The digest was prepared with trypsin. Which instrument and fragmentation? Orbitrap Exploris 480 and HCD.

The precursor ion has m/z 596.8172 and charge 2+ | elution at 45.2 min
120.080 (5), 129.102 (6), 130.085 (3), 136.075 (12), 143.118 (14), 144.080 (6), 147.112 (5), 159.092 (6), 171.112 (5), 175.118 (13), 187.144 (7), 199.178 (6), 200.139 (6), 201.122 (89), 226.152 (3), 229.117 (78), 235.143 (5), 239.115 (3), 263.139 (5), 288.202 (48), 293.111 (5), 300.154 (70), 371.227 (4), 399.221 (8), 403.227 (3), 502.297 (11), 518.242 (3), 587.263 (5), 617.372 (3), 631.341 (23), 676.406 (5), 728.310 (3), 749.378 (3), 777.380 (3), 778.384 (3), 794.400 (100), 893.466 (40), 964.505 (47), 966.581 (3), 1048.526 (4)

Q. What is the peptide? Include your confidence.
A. DLAVYEVDLR (fairly confident)

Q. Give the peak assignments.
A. {"imm Y": 136.08, "int AV-CO": 143.12, "int AV": 171.11, "y(1)": 175.12, "a(2)": 201.12, "b(2)": 229.12, "int VY-CO": 235.14, "int VY": 263.14, "y(2)": 288.20, "int YE": 293.11, "b(3)": 300.15, "a(4)": 371.23, "b(4)": 399.22, "y(3)": 403.23, "y(4)": 502.30, "y(5)": 631.34, "y(6)-NH3": 777.38, "y(6)": 794.40, "y(7)": 893.47, "y(8)": 964.51}

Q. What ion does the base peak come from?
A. The annotation at m/z 794.400 is y(6), which stands for the last 6 residues (YEVDLR), charge 1+.